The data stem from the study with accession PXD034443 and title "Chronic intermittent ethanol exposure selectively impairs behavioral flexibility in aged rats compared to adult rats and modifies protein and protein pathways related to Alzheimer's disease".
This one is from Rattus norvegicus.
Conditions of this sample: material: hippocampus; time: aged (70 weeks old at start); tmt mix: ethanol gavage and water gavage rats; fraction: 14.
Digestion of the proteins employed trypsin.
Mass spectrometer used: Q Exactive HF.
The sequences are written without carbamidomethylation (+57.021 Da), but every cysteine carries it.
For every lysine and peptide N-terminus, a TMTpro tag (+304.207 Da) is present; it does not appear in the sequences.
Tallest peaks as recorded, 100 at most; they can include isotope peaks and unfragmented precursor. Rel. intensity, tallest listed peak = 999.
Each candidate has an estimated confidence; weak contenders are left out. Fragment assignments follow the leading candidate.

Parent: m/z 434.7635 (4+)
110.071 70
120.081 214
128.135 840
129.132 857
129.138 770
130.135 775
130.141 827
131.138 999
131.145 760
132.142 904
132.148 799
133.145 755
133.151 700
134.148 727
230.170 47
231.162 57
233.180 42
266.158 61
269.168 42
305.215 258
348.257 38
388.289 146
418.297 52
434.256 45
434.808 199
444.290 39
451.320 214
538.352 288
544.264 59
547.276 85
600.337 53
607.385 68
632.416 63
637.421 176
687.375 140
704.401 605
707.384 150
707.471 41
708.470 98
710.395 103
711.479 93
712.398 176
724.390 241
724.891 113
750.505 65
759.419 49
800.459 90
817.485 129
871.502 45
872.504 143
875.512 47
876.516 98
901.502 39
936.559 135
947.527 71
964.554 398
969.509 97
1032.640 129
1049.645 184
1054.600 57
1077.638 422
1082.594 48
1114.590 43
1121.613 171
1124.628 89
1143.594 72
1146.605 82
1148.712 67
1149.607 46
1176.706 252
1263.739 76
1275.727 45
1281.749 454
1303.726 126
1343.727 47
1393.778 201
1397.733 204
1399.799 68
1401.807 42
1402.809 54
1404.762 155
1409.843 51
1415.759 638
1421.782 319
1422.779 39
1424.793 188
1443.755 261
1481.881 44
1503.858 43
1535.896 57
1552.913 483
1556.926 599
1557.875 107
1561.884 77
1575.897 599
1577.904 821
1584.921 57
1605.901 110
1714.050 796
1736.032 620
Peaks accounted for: 451.320 = y1 | 538.352 = y2 | 637.421 = y3 | 750.505 = y4 | 1275.727 = y8 | 231.162 = b1(2+) | 969.509 = b5-NH3 | 1082.594 = b6-NH3 | 1736.032 = prec | 120.081 = imm(F) | 305.215 = tag ion | 128.135 = reporter ion | 129.132 = reporter ion | 129.138 = reporter ion | 130.135 = reporter ion | 130.141 = reporter ion | 131.138 = reporter ion | 131.145 = reporter ion | 132.142 = reporter ion | 132.148 = reporter ion | 133.145 = reporter ion | 133.151 = reporter ion | 134.148 = reporter ion
Shortlist:
1) RQDLFIVSK + a sodium ion in place of a proton (+21.982 Da) (site open) 40%
2) something unlisted 60%
Precursor neutral mass: 1735.025 Da